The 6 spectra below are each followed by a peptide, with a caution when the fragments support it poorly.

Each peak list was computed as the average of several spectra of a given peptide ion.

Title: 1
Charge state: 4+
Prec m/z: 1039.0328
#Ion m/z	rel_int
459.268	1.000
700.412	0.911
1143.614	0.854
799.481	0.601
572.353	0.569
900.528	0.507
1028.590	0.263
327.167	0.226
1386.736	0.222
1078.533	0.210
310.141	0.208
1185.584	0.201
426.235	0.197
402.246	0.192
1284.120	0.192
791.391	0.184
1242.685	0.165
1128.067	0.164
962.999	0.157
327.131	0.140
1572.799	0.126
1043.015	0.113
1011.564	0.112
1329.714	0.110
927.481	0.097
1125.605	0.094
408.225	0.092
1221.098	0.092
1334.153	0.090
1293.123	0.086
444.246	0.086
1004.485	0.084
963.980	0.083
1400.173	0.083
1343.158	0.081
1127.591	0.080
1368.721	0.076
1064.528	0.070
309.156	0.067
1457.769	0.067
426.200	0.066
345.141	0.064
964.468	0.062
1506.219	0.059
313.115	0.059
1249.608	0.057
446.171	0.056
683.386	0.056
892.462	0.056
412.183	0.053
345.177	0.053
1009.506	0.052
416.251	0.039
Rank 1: AALAAATTVNGGTVHFKGEVVNAAC(+57.02)AVDAGSVDQTVQLGQVR
Match confidence: 0.90
Elemental formula: C176H290N54O60S; Bond coverage: 13 of 41; Organism: Escherichia coli; Order taken from the database: A1-V27, Q40-R42
Ion assignments:
int DQT-H2O	327.13
int DQT	345.14
int AATT	345.18
y3	402.25
int C(+57.02)AVD	446.17
y4	459.27
y5	572.35
y6-NH3	683.39
y6	700.41
y7	799.48
y8	900.53
y9-NH3	1011.56
y9	1028.59
y10-H2O	1125.61
y10	1143.61
y11	1242.69
y12	1329.71
y13-H2O	1368.72
y13	1386.74
y14	1457.77
y15	1572.80

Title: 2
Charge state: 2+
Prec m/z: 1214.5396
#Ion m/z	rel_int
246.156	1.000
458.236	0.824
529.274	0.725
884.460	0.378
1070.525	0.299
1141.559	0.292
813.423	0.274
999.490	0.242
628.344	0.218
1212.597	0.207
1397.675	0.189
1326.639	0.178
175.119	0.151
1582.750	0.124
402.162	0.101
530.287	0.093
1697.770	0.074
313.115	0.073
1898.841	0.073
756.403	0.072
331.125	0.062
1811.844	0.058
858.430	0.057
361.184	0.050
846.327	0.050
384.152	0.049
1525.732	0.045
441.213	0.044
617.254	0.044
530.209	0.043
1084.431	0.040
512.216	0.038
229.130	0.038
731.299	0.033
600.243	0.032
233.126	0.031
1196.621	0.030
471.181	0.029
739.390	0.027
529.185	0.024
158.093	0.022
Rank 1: ADSGAQSNN(+0.98)GQANAAADAGQVAPDAR
Match confidence: 0.99
Elemental formula: C94H150N34O42; Bond coverage: 22 of 25; Order taken from the database: A1-G4
Ion assignments:
y1-NH3	158.09
y1	175.12
y2-NH3	229.13
y2	246.16
b4-H2O	313.12
b4	331.13
y3	361.18
b5-H2O	384.15
b5	402.16
y4-NH3	441.21
y4	458.24
b6-H2O	512.22
y5	529.27
b7	617.25
y6	628.34
b8	731.30
y7	756.40
y8	813.42
b9	846.33
y9	884.46
y10	999.49
y11	1070.53
b12-H2O	1084.43
y12	1141.56
y13	1212.60
y14	1326.64
y15	1397.68
y16	1525.73
y17	1582.75
y18	1697.77
y19	1811.84
y20	1898.84

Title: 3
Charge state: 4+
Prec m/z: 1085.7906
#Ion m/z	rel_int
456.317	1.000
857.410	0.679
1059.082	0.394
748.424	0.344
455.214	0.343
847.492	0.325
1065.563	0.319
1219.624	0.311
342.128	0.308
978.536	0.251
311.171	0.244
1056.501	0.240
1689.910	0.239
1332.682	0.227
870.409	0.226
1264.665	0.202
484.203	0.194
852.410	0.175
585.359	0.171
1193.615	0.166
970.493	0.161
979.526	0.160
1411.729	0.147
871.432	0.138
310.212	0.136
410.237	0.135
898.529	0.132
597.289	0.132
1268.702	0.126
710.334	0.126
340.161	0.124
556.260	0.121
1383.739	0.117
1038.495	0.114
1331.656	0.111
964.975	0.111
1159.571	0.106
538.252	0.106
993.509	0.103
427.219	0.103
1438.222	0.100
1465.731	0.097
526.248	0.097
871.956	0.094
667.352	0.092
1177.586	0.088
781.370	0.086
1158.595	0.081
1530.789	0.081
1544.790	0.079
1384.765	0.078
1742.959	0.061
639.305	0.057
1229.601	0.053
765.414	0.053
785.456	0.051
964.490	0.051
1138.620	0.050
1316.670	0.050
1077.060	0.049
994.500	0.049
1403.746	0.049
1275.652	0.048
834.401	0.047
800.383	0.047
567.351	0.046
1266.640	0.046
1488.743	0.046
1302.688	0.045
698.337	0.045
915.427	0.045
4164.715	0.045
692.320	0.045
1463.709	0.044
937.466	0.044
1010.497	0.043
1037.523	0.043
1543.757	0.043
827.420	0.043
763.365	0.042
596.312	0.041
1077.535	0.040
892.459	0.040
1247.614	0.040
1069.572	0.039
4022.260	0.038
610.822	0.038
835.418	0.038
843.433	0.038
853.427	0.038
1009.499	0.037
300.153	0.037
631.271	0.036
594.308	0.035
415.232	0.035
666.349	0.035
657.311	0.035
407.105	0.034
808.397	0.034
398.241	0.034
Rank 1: AAPDEITTAWPVNVGPLNPHLYTPN(+0.98)QMFAQSMVYEPLVK
Match confidence: 0.70
Competing matches: AAPDEITTAWPVNVGPLN(+0.98)PHLYTPNQMFAQSMVYEPLVK (prob. 0.20)
Same sequence; the site is what is uncertain.
Organism: Escherichia coli
Ion assignments (top candidate):
int PLV	310.21
int PVN	311.17
int PDE	342.13
int PVNV	410.24
int PDEI	455.21
y4	456.32
b5	484.20
int PDEIT	556.26
y5-H2O	567.35
y5	585.36
b6	597.29
int PDEITT	657.31
b7	698.34
y6	748.42
y13-NH3++	763.37
b8-H2O	781.37
y7	847.49
b9-H2O	852.41
b9-H2O M+1	853.43
b9	870.41
y8	978.54
y8 M+1	979.53
b10-H2O	1038.50
b10	1056.50
y9	1065.56
y10	1193.62
y21++	1247.61
y11	1264.67
y12	1411.73
y25++	1438.22
b14	1465.73

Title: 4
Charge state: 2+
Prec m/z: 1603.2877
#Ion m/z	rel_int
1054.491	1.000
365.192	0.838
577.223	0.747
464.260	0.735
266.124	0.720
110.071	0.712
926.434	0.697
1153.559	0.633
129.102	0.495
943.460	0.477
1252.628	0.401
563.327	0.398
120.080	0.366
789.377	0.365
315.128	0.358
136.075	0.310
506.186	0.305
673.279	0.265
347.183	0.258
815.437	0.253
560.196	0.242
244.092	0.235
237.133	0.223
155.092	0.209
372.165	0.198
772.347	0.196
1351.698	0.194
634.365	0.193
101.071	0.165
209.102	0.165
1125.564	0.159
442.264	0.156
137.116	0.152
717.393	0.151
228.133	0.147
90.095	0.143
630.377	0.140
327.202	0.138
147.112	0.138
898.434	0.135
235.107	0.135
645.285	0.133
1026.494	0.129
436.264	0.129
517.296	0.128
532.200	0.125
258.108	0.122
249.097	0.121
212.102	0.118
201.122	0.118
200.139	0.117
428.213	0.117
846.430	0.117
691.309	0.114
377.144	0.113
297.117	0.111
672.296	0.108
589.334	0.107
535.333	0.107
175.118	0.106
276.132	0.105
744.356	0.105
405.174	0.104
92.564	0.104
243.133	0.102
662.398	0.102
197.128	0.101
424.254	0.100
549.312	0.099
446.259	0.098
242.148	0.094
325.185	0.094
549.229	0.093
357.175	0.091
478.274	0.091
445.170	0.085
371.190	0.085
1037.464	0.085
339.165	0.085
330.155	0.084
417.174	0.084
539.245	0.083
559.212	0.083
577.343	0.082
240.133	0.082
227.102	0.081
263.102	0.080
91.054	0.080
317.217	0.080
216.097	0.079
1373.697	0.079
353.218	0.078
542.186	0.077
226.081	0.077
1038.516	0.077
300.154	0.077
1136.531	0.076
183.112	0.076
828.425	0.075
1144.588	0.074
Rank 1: AKGM(+15.99)NTAVGDEGGYAPNLGSN(+0.98)AEALAVIAEAVK
Match confidence: 0.35
Competing matches: AKGM(+15.99)NTAVGDEGGYAPN(+0.98)LGSNAEALAVIAEAVK (prob. 0.30); AKGM(+15.99)N(+0.98)TAVGDEGGYAPNLGSNAEALAVIAEAVK (prob. 0.20)
Same sequence; the site is what is uncertain.
Organism: Escherichia coli
Ion assignments (top candidate):
y1-H2O	129.10
immonium Y	136.08
y1	147.11
b2-NH3	183.11
b2	200.14
b3-NH3	240.13
y3	317.22
y4	446.26
y5	517.30
y6	630.38
b11-CH4SO	1026.49

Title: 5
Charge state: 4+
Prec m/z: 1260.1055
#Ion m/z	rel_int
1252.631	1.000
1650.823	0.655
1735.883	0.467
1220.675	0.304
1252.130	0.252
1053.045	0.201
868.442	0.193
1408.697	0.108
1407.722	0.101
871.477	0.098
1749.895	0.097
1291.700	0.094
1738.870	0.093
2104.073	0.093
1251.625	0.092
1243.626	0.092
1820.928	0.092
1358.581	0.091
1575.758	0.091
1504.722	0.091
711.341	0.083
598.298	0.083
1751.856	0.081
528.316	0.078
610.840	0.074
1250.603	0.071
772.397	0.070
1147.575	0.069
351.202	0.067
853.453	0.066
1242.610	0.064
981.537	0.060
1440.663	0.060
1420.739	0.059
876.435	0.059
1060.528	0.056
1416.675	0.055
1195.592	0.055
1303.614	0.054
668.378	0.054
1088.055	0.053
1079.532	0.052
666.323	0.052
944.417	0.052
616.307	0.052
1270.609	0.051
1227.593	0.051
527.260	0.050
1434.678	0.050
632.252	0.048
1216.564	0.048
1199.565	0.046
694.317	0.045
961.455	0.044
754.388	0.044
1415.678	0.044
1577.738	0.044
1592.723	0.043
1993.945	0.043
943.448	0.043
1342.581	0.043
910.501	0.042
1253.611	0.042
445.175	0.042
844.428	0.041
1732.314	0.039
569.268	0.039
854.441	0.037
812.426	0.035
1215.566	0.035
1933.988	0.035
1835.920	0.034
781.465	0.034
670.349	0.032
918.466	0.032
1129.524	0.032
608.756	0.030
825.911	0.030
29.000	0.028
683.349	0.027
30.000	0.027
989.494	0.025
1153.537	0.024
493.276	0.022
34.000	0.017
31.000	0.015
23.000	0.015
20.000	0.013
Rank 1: AAPAASFPVMQQAYAAPM(+15.99)M(+15.99)QQPAQSN(+0.98)AAAPATVPSMEAPAAAEISGHIVR
Match confidence: 0.85
Competing matches: something else (prob. 0.15)
Elemental formula: C217H342N60O70S4; Bond coverage: 17 of 49; Organism: Escherichia coli; Order taken from the database: A1-F7, P8-V9, Y14-A15, P17-A28, P30-V33, P34-M36, P39-A41, S45-R50
Ion assignments:
int PSME	445.18
b7-H2O	598.30
y12++	610.84
b7	616.31
y6	668.38
y7	781.47
b9	812.43
y17++	868.44
y8	910.50
b10	943.45
y9	981.54
y22-NH3++	1079.53
y22++	1088.06
b12	1199.57
y12	1220.68
a13	1242.61
a13 M+1	1243.63
y26-NH3++	1251.63
y26-NH3++ M+1	1252.13
b13-H2O	1252.63
b13-NH3	1253.61
b13	1270.61
y13	1291.70
b14-H2O	1415.68
b14-NH3	1416.68
y14	1420.74
b15	1504.72
b16	1575.76
y17	1735.88
y21	2104.07

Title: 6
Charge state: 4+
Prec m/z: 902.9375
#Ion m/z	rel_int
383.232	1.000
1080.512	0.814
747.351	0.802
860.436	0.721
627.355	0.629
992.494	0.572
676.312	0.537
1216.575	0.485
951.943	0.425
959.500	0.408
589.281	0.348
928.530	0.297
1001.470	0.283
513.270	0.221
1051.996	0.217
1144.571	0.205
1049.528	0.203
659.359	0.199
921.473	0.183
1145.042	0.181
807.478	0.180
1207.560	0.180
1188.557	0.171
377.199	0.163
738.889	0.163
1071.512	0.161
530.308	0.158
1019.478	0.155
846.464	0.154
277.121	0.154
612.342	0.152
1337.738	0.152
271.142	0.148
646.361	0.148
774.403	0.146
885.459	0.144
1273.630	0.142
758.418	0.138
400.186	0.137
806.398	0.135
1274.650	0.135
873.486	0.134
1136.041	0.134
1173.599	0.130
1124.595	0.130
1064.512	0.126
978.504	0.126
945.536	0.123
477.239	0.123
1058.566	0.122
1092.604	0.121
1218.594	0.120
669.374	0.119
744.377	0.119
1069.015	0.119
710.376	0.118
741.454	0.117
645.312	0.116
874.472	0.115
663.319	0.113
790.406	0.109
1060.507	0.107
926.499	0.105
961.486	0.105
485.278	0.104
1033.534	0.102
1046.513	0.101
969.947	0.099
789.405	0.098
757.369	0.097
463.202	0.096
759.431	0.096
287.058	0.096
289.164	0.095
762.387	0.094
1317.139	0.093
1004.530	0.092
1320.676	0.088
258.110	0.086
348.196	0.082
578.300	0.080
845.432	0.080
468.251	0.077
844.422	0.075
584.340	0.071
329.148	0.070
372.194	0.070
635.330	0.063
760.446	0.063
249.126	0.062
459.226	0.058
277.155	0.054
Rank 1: AAGAELVGM(+15.99)EDLADQIKKGEMN(+0.98)FDVVIASPDAMR
Match confidence: 0.65
Competing matches: AAGAELVGMEDLADQIKKGEM(+15.99)N(+0.98)FDVVIASPDAMR (prob. 0.25)
Same sequence; the site is what is uncertain.
Organism: Escherichia coli
Ion assignments (top candidate):
int GAE	258.11
b4	271.14
int AGAE	329.15
a5	372.19
y3	377.20
b5	400.19
a6	485.28
b6	513.27
y11-H2O++	578.30
a7	584.34
y5	589.28
b7	612.34
b8	669.37
y6	676.31
y7	747.35
y8	860.44
y9	959.50
b28+++	978.50
y10	1058.57
b22-H2O++	1136.04
b22++	1145.04
y11	1173.60
b23++	1218.59
b25-NH3++	1317.14
y12	1320.68

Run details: The sample material stems from Escherichia coli. The fragments were produced by HCD.